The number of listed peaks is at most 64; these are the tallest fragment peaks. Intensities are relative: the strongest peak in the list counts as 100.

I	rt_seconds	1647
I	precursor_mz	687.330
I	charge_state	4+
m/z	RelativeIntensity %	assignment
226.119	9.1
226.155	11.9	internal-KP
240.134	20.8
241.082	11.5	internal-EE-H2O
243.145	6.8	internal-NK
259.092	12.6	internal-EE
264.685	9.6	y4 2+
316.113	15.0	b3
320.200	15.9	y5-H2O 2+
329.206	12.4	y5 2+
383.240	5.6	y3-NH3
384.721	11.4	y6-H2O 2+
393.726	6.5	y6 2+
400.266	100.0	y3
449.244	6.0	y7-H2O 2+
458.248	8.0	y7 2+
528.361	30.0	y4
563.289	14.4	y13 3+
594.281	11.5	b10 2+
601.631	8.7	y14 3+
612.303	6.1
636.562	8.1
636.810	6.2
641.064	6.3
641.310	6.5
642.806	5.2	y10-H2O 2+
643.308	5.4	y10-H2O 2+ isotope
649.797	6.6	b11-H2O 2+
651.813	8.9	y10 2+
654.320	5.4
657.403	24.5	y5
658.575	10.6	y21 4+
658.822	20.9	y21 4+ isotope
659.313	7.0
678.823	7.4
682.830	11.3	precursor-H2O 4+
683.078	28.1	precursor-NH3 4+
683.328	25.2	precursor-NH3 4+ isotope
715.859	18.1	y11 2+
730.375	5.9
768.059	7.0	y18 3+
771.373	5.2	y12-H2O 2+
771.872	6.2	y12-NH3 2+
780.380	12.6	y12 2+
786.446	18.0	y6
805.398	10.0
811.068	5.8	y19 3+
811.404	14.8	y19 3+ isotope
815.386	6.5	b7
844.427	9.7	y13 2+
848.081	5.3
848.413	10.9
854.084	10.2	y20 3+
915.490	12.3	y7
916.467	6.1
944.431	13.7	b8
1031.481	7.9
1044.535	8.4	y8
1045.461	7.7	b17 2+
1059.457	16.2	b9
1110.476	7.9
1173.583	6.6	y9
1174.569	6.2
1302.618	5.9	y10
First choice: DAEENKKEDKEKEEEEEEKPKR
Confidence in the match: 0.99
PTMs: none; Chemical formula: C112H184N32O48; Share of listed intensity explained: 81%; Backbone bonds with an ion: 17 of 21

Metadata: The origin of the sample is Homo sapiens. Recorded for this sample: material: eutopic endometrial stromal cells; method: SILAC spike-in standard, Q Exactive LC-MS/MS. Proteins were cut into peptides with trypsin. The technique used to fragment the peptides was HCD.